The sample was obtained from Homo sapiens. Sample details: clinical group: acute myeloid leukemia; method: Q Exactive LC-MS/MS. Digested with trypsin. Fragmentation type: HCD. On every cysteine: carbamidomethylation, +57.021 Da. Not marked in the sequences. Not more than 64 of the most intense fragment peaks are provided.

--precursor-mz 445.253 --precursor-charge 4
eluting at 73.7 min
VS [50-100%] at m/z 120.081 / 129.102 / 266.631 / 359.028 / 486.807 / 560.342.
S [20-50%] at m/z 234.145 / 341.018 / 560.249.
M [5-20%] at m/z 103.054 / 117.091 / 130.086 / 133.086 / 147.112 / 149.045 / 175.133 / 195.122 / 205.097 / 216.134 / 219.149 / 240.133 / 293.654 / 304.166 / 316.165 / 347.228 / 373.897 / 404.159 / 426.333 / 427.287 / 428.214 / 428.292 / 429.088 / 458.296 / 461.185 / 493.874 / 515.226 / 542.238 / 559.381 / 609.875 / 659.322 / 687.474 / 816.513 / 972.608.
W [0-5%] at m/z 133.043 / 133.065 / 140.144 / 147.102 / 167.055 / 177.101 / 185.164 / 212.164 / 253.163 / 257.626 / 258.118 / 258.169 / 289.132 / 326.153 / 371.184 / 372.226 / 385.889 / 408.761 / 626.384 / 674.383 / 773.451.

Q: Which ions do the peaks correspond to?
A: 120.081: F immonium; 129.102: y1-H2O; 130.086: y1-NH3; 133.043: a1; 147.112: y1; 177.101: FG-CO internal; 205.097: FG internal; 216.134: y2-H2O; 234.145: y2; 289.132: b2; 304.166: VFG internal; 347.228: y3; 373.897: y10+++; 404.159: b3; 408.761: y7++; 458.296: y8++; 461.185: b4; 486.807: y9++; 542.238: b5-H2O; 559.381: y5; 560.249: b5; 560.342: y10++; 609.875: y11++; 659.322: b6; 687.474: y6; 816.513: y7; 972.608: y9

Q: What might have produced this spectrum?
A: CKDGVVFGVEKLVLSK - almost certain, 99%

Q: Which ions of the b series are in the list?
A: b2, b3, b4, b5 and b6.

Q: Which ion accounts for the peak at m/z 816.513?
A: What appears at m/z 816.513 is y7, namely the last 7 residues (EKLVLSK), charge 1+.

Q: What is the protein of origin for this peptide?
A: Proteasome subunit alpha type-3 (PSMA3, P25788), residues 42 to 57.

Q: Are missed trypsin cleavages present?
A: The count is 2, after K2 and K11.